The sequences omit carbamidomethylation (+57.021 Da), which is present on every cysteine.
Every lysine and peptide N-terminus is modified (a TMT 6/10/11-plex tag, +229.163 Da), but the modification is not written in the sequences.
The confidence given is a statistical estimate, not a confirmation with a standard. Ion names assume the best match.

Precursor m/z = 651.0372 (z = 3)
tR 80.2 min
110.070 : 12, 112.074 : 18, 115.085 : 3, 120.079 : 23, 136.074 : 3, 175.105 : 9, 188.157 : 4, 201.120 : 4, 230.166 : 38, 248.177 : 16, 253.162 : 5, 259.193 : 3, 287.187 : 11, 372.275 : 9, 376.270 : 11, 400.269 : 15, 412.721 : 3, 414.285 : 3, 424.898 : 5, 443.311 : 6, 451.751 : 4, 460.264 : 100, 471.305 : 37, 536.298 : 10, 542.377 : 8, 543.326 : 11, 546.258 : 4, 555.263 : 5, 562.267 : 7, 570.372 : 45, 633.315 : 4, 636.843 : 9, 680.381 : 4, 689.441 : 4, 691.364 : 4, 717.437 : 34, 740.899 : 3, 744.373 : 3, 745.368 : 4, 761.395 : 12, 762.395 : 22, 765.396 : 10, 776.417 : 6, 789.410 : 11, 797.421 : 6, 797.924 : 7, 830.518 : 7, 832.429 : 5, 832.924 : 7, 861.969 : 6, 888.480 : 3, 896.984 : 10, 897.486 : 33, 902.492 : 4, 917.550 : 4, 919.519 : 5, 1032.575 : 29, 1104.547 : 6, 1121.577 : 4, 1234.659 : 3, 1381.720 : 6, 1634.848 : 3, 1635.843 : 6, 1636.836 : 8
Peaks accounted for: 376.270 is y1, 536.298 is y2, 919.519 is y5, 460.264 is y5++, 1121.577 is y7, 1234.659 is y8, 1381.720 is y9, 691.364 is y9++, 740.899 is y10++, 776.417 is y11++, 287.187 is b1, 400.269 is b2, 471.305 is b3, 570.372 is b4, 717.437 is b5, 830.518 is b6, 917.550 is b7, 1032.575 is b8, 633.315 is y3-NH3, 789.410 is y4-NH3, 902.492 is y5-NH3, 451.751 is y5-NH3++, 1104.547 is y7-NH3, 259.193 is a1, 372.275 is a2, 443.311 is a3, 542.377 is a4, 689.441 is a5, 201.120 is int IS, 120.079 is immonium F, 230.166 is tag ion
Best match: GLAVFISDIRNCK (firm, 99%)
Modifications: only the fixed ones
Monoisotopic mass: 1950.1126 Da
Bond coverage: 10 of 12
Precursor neutral mass: 1950.090 Da
Residues whose order the peaks leave open: I9-N11

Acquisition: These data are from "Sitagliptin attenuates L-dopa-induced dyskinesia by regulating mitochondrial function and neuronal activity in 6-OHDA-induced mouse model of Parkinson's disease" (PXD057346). Organism: Mus musculus. Sample details: run type: fraction series; material: striatum; mixed conditions: vehicle + L-dopa and sitagliptin + L-dopa; fraction: fraction 05. Peptides were generated by digestion with trypsin. Data were collected with HCD fragmentation on Orbitrap Exploris 240.